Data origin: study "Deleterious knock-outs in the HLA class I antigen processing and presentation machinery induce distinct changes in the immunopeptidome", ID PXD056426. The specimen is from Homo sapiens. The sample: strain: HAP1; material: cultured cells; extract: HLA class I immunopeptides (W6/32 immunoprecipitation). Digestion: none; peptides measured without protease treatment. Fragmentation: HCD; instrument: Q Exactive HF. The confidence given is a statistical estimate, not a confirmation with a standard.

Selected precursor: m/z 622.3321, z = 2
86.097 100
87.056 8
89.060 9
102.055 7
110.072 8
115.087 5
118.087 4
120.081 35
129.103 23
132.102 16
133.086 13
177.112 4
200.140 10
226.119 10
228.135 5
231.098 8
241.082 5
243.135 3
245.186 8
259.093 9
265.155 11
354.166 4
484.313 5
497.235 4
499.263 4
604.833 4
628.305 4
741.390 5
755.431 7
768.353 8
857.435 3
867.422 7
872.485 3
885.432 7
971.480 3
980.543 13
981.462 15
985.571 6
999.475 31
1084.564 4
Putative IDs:
1. EEIEREVNIL, probability 0.99
Molecular formula: C53H90N14O20
From protein: Death-associated protein kinase 3 (DAPK3, O43293)
Protein positions: 59-68
Species: Homo sapiens
Precursor neutral mass: 1242.650 Da
Marked peaks: 86.097 (immonium L/I); 87.056 (immonium N); 102.055 (a_1); 132.102 (y_1); 200.140 (int(NI-CO)); 228.135 (int(NI)); 231.098 (a_2); 241.082 (b_2-H2O); 243.135 (int(EI)); 245.186 (y_2); 259.093 (b_2); 354.166 (b_3-H2O); 499.263 (int(REVN)); 768.353 (b_6-H2O); 857.435 (a_7); 867.422 (b_7-H2O); 872.485 (y_7); 885.432 (b_7); 971.480 (a_8); 981.462 (b_8-H2O); 985.571 (y_8); 999.475 (b_8)